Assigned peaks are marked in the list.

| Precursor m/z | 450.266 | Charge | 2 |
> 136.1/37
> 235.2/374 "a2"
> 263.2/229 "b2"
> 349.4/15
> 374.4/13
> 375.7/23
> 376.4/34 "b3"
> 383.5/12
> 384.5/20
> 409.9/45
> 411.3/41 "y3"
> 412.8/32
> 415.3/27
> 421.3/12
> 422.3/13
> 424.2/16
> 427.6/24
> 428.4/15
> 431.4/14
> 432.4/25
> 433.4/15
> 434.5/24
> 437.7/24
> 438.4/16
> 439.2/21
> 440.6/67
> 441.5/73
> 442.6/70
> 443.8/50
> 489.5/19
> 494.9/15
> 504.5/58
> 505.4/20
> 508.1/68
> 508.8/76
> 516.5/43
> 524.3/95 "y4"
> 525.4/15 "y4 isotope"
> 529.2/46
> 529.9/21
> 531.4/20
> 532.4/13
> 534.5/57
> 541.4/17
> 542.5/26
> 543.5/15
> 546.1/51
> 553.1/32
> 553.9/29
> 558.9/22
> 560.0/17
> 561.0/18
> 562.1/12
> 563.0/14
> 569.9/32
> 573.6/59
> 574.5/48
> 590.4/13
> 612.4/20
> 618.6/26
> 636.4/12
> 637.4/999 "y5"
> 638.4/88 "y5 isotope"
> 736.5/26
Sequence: YVLLTYK (confident, 99%)
Modified residues: none | Formula: C45H70N8O11 | Calculated mass: 898.5164 Da | Explained intensity: 53% | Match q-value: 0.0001 | Observed mass: 898.517 Da | Residues the ladder does not order: Y1-V2, T5-K7

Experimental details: The analysed material came from Magallana gigas. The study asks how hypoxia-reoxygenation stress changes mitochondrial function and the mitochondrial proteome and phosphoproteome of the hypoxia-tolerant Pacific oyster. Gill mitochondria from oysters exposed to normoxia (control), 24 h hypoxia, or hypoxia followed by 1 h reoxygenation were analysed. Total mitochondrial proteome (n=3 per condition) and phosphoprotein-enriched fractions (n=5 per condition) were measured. Enzyme: trypsin. The fragment scans are low resolution (about ±0.5 m/z).